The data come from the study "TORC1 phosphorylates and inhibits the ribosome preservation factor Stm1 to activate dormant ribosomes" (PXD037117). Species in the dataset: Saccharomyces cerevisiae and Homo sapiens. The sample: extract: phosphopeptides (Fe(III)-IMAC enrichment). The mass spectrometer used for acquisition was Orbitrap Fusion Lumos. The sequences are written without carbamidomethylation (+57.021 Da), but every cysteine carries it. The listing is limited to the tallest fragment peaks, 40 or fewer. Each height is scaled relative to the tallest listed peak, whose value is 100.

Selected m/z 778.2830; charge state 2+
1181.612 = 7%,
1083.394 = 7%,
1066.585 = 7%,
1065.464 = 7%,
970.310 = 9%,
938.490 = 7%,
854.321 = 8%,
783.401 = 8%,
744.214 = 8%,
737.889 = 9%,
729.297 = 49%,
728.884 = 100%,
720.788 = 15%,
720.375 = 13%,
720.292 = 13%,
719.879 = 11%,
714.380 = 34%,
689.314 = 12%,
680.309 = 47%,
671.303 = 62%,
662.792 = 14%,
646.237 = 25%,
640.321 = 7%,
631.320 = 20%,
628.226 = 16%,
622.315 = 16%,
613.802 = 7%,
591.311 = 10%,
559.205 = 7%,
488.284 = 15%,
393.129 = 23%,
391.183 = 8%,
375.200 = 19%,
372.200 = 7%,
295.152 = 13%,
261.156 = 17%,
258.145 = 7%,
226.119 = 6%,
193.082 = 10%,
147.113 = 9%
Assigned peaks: 147.113 -> y1+; 261.156 -> y2+; 375.200 -> y3+; 488.284 -> y4+; 714.380 -> y6+; 1065.464 -> y9+; 783.401 -> y7-H3PO4+; 393.129 -> b3-H3PO4+; 744.214 -> b6-H3PO4+; 970.310 -> b8-H3PO4+; 1083.394 -> b9-H3PO4+; 729.297 -> prec-H3PO4++
Call: S[+79.9663]RS[+79.9663]PSS[+79.9663]PELNNK
How sure: highly likely
Next best: S[+79.9663]RS[+79.9663]PS[+79.9663]SPELNNK, less likely
Elemental formula: C53H93N18O30P3
Theoretical neutral mass: 1554.5518 Da
Order taken from the database: S1-S3, P4-S6, P7-E8